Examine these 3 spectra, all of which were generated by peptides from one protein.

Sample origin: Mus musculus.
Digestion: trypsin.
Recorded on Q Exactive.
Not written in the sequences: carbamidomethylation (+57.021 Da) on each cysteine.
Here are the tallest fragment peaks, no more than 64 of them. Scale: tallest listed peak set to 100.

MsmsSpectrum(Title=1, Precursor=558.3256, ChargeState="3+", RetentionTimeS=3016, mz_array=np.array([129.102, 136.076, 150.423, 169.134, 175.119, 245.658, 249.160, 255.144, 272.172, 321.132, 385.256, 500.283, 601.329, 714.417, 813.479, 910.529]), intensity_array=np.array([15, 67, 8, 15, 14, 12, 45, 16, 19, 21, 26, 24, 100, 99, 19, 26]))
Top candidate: YIMKNLPVITDLPR
Confidence: very strong, 99%
Explained peaks:
m/z 136.08: Imm-Y
m/z 175.12: y1
m/z 249.16: a2
m/z 255.14: y2-NH3
m/z 272.17: y2
m/z 385.26: y3
m/z 500.28: y4
m/z 601.33: y5
m/z 714.42: y6
m/z 813.48: y7
m/z 910.53: y8

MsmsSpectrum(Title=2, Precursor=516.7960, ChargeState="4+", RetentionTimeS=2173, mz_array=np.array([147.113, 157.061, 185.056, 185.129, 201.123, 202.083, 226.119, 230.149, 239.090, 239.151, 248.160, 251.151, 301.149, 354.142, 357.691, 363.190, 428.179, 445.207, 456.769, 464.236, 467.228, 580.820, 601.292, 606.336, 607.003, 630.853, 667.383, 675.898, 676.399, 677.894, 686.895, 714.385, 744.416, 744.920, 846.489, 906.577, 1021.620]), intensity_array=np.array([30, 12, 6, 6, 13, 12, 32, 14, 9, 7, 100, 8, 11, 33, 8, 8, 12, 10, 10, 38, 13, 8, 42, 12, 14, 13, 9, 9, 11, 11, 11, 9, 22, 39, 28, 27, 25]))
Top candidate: SNKDLVVRVPLEIHTDTK
Confidence: very strong, 99%
Explained peaks:
m/z 147.11: y1
m/z 185.06: b2-NH3
m/z 202.08: b2
m/z 230.15: y2-H2O
m/z 248.16: y2
m/z 251.15: internal IH
m/z 301.15: y5++
m/z 354.14: internal HTD
m/z 357.69: y6++
m/z 363.19: y3
m/z 428.18: b4-NH3
m/z 445.21: b4
m/z 456.77: b8++
m/z 464.24: y4
m/z 467.23: internal IHTD
m/z 601.29: y5
m/z 606.34: b16+++
m/z 667.38: b12-NH3++
m/z 675.90: b12++
m/z 676.40: b12++ 13C
m/z 714.39: y6
m/z 744.92: y13-H2O++

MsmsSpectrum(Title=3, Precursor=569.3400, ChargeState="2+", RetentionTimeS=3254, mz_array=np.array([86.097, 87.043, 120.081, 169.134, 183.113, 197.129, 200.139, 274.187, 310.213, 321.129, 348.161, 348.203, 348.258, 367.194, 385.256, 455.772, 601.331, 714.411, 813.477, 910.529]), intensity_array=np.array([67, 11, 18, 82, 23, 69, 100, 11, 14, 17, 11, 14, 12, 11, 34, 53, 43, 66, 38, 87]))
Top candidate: NLPVITDLPR
Confidence: very strong, 99%
Explained peaks:
m/z 86.10: Imm-L/I
m/z 169.13: internal PV-CO
m/z 197.13: internal PV
m/z 200.14: a2
m/z 310.21: internal LPV
m/z 385.26: y3
m/z 455.77: y8++
m/z 601.33: y5
m/z 714.41: y6
m/z 813.48: y7
m/z 910.53: y8

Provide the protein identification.
Uncharacterized protein C17orf78 homolog (Gm11437, Q5QR91).

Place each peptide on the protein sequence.
SNKDLVVRVPLEIHTDTK (41-58), YIMKNLPVITDLPR (95-108), NLPVITDLPR (99-108).

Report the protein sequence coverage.
The sequence coverage is 32 of 290 residues, equal to 11%.